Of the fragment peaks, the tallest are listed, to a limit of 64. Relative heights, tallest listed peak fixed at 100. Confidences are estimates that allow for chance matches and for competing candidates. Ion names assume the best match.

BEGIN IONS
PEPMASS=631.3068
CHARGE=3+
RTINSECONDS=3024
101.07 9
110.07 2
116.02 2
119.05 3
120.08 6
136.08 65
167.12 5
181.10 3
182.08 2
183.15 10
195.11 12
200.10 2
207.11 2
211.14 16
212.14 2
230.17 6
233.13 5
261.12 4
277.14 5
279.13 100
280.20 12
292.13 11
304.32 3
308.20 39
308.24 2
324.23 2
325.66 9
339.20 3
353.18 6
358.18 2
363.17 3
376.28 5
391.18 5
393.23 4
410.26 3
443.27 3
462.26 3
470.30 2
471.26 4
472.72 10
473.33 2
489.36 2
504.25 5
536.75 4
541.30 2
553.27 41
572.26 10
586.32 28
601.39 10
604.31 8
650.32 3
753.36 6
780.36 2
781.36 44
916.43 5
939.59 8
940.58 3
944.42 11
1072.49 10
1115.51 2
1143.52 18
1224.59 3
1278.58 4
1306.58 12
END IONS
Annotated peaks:
182.08 y1 +Y
279.13 y2 +P
586.32 y5 +PPL
393.23 b1 +[TMT6plex]-Y
553.27 b2 +C[Carbamidomethyl]
650.32 b3 +P
781.36 b4 +M
944.42 b5 +Y
1072.49 b6 +Q
1143.52 b7 +A
1306.58 b8 +Y
261.12 y2-H2O
471.26 y4-H2O
753.36 a4
916.43 a5
167.12 internal PP-CO
183.15 internal PL-CO
195.11 internal PP
200.10 internal QA
211.14 internal PL
292.13 internal YQ
308.20 internal PPL
358.18 internal YPP
363.17 internal YQA
101.07 imm(Q)
136.08 imm(Y)
230.17 intact tag
Peptide: [TMT6plex]-YC[Carbamidomethyl]PMYQAYPPLPY, probability 99%
Modifications: a TMT 6/10/11-plex tag on the N-terminus and carbamidomethylation on C2 | Molecular formula: C88[13C]4H127N16[15N]O22S2 | Precursor error: +5.2 ppm | Cleavages seen: 10 of 12 | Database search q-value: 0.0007 | Cleavage: one end was not made by the enzyme

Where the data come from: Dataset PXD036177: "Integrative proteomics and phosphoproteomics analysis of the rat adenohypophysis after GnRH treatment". The material is from Rattus norvegicus. Conditions of this sample: material: adenohypophysis; multiplexed conditions: negative control and GnRH (gonadorelin) treated. Peptides were generated by digestion with trypsin. Spectra were acquired by HCD fragmentation; the instrument was Q Exactive HF.